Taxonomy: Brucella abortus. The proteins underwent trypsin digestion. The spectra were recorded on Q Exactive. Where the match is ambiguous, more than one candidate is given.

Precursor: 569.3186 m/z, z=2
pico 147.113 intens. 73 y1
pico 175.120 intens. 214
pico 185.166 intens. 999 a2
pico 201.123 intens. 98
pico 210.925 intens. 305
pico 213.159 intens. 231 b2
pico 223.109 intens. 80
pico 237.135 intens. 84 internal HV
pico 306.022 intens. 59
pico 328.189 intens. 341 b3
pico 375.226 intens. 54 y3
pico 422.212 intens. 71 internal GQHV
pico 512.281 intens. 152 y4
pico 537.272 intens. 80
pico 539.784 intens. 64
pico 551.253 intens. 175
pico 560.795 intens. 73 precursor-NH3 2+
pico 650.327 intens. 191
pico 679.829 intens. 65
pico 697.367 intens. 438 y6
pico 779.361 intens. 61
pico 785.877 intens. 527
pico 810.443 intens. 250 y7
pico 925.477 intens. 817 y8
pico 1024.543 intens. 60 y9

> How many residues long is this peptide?
Length: 10 residues.

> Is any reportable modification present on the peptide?
No, none to report.

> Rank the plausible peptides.
LVDIGQHVEK, firm

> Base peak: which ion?
mz=185.166; ion=a2; description=the first 2 residues (LV), charge 1+, minus CO